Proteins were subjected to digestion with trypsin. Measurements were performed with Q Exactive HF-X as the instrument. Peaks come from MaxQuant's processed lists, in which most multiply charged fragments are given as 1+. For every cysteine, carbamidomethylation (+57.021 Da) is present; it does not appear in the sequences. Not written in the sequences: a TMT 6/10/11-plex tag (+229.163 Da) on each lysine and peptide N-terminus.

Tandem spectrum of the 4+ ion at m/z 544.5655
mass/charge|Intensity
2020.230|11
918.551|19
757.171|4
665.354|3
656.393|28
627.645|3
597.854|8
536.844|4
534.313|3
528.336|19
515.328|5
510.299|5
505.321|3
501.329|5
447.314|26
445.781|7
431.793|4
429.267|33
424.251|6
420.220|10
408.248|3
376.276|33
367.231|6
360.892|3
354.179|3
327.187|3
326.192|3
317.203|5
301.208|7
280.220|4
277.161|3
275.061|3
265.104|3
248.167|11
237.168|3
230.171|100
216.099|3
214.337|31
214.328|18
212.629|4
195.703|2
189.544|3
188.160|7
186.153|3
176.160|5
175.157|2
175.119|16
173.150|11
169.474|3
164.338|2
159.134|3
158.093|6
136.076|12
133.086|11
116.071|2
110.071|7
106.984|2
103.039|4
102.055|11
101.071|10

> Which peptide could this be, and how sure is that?
* HGVEAKNYEEIAK | 0.99

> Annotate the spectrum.
376.276  y1
447.314  y2
367.231  b1
424.251  b2
212.629  b2(2+)
360.892  b6(3+)
597.854  b7(2+)
102.055  imm. E
110.071  imm. H
136.076  imm. Y
230.171  tag ion

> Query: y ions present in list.
y1 and y2.

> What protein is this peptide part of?
Transmembrane emp24 domain-containing protein 10 (TMED10, P49755), residues 128 to 140.

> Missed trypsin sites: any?
Missed sites: 1, after K6.